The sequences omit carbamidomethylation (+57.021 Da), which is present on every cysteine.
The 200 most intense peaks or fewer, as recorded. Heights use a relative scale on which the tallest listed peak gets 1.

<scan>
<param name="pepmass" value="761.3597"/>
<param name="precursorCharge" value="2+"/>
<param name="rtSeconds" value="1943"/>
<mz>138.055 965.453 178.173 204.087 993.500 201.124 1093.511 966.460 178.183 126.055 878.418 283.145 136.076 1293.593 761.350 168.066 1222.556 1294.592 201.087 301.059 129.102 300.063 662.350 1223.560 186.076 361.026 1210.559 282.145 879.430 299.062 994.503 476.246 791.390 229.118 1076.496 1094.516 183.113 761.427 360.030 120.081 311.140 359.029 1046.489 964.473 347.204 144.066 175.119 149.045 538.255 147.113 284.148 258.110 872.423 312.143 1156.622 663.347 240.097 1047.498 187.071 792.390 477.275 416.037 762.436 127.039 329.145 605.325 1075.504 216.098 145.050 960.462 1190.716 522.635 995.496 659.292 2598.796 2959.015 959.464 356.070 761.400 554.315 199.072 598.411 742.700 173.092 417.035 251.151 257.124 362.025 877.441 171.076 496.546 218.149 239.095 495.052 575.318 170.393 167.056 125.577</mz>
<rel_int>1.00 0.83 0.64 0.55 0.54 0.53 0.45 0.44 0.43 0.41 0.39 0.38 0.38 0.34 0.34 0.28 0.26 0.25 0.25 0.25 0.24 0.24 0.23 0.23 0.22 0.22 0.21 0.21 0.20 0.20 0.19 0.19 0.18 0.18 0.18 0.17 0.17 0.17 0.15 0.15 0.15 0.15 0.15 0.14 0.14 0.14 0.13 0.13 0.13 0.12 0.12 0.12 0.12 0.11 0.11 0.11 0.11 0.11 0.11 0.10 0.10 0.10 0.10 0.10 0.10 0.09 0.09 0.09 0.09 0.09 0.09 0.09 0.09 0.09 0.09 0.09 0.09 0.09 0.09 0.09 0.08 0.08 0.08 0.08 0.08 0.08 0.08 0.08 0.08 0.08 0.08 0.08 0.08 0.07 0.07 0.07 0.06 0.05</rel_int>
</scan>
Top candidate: EVAEQSSESVQ[+0.9840]TAR (confidence 0.99)
Modified residues: deamidation on Q11; Monoisotopic mass: 1520.6954 Da; Precursor mass error: +6.2 ppm; Share of listed intensity explained: 31%; Backbone bonds with an ion: 11 of 13; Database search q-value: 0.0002; Source protein: Epsin-2 (Epn2, Q8CHU3); Taxon: Mus musculus; Neutral mass: 1520.705 Da
Fragment ions: y9+ (965.453), a2+ (201.124), y10+ (1093.511), y9+ 13C (966.460), y8+ (878.418), y12+ (1293.593), y11+ (1222.556), y12+ 13C (1294.592), y6+ (662.350), y11+ 13C (1223.560), b3-H2O+ (282.145), y8+ 13C (879.430), y4+ (476.246), y7+ (791.390), b2+ (229.118), y10+ 13C (1094.516), y3+ (347.204), y1+ (175.119), y10-H2O++ (538.255), y7+ 13C (792.390), internal AEQ (329.145), y10-H2O+ (1075.504), y5+ (575.318)

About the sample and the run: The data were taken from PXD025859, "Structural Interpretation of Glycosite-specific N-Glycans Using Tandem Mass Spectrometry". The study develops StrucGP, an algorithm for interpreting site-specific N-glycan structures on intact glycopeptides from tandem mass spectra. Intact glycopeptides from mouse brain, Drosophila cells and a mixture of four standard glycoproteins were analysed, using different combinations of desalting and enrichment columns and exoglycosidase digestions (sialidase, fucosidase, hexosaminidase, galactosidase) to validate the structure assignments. Recorded for this sample: organism: Mus musculus; material: brain; treatment: hexosaminidase. Enzymatic digestion was performed using trypsin. Fragmentation by HCD; spectra measured on Orbitrap Fusion Lumos.